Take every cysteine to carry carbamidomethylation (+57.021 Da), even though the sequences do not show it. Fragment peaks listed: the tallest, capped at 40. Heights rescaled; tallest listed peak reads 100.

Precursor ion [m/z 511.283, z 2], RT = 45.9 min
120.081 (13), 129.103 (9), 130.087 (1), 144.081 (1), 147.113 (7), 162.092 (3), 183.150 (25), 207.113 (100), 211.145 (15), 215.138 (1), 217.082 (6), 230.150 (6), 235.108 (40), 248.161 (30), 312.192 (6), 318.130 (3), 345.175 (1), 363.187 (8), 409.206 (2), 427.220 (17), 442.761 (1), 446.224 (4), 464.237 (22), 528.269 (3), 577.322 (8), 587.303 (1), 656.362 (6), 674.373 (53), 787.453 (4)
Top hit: SFIPITDTK (confident, 99%)
Bonds covered: 7 of 8
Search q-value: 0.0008
Protein: Uncharacterized protein (HMPREF9195_02279, A0AA87TE37)
What each peak is: 207.113 (a2+); 674.373 (y6+); 235.108 (b2+); 248.161 (y2+); 183.150 (int IP-CO); 464.237 (y4+); 427.220 (int PITD); 211.145 (int IP); 120.081 (imm. F); 129.103 (y1-H2O+); 363.187 (y3+); 577.322 (y5+); 147.113 (y1+); 312.192 (int PIT); 217.082 (int TD); 656.362 (y6-H2O+); 230.150 (y2-H2O+); 787.453 (y7+); 446.224 (y4-H2O+); 528.269 (int PITDT); 318.130 (int TDT); 345.175 (y3-H2O+); 215.138 (int IT); 130.087 (y1-NH3+)

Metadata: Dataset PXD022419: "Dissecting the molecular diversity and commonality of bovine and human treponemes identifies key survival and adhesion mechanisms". Recorded for this sample: material: cell pellet. Proteins were digested with trypsin. Instrument used: Q Exactive.